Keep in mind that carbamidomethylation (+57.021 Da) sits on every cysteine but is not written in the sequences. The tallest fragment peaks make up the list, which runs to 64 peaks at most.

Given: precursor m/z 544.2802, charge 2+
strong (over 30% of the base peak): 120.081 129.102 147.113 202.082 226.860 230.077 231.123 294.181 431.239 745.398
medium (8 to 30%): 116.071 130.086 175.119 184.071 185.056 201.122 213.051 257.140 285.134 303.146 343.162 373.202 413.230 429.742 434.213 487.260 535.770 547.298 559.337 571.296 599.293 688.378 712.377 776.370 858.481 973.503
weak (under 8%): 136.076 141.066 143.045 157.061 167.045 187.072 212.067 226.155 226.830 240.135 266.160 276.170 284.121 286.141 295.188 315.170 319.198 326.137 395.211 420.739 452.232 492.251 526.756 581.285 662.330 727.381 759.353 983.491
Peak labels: 230.077 is b2+ | 129.102 is y1-H2O+ | 745.398 is y6+ | 202.082 is a2+ | 431.239 is y3+ | 294.181 is y2+ | 147.113 is y1+ | 120.081 is F immonium | 285.134 is internal HF | 429.742 is y7++ | 858.481 is y7+ | 130.086 is y1-NH3+ | 776.370 is b7-H2O+ | 535.770 is prec-NH3++ | 487.260 is y8++ | 343.162 is b3+ | 257.140 is internal HF-CO | 559.337 is y4+ | 213.051 is b2-NH3+ | 413.230 is y3-H2O+ | 373.202 is y6++ | 688.378 is y5+ | 973.503 is y8+ | 727.381 is y6-H2O+ | 326.137 is b3-NH3+ | 266.160 is internal KH | 187.072 is internal GE | 212.067 is b2-H2O+ | 276.170 is y2-H2O+ | 420.739 is y7-H2O++ | 315.170 is a3+ | 286.141 is internal DLG
Potential peptides:
1. NDLGEKHFK - 99%
Formula: C48H74N14O15; Precursor mass error: +0.0 ppm; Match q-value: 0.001; Organism: Equus caballus; Measured neutral mass: 1086.546 Da; Stretches of unproven order: none

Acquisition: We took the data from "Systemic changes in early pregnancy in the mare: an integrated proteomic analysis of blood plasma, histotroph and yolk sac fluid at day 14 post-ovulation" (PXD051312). Sampled organism(s): Equus caballus. Digested with trypsin. The spectra were recorded with HCD fragmentation.